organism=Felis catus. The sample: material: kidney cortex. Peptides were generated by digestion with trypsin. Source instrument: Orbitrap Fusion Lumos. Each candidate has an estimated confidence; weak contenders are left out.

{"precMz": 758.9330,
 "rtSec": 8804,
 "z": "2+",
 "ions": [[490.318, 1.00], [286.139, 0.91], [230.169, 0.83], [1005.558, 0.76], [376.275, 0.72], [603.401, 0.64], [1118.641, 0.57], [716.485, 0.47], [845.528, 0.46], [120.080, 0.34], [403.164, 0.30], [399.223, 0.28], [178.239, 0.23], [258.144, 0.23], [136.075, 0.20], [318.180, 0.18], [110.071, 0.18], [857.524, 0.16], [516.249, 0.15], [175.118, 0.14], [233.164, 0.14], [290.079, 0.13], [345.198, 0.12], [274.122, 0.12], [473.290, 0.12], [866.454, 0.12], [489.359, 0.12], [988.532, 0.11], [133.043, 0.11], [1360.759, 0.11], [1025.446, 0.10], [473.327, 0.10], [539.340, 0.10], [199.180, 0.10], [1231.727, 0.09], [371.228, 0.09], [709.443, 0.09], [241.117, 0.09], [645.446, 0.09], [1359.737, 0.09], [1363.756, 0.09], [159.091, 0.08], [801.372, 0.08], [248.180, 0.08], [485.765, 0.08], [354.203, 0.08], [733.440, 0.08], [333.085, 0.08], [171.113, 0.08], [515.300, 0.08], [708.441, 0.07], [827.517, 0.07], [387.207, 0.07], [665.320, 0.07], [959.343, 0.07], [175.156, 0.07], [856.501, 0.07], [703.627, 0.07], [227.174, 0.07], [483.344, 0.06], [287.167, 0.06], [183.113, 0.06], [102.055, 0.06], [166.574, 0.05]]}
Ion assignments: 376.275 y1+; 490.318 y2+; 603.401 y3+; 716.485 y4+; 845.528 y5+; 1005.558 y6+; 1118.641 y7+; 1231.727 y8+; 286.139 b3+; 399.223 b4+; 801.372 b7+; 473.290 y2-NH3+; 827.517 y5-H2O+; 988.532 y6-NH3+; 258.144 a3+; 371.228 a4+; 171.113 GI internal; 199.180 II-CO internal; 227.174 II internal; 274.122 LC(cam) internal; 290.079 C(cam)E internal; 387.207 ILC(cam) internal; 403.164 LC(cam)E internal; 516.249 ILC(cam)E internal; 102.055 immonium E; 133.043 immonium C(cam); 230.169 whole tag
Sequences that fit:
* DGIILC(cam)ELINK(tmt) 99%
Modified residues: carbamidomethylation on C6 and a TMT 6/10/11-plex tag on K11 | Mass error: -1.3 ppm | Backbone bonds with an ion: 8 of 10 | Species: Felis catus | Neutral mass: 1515.851 Da | Order not shown by the fragments: D1-I3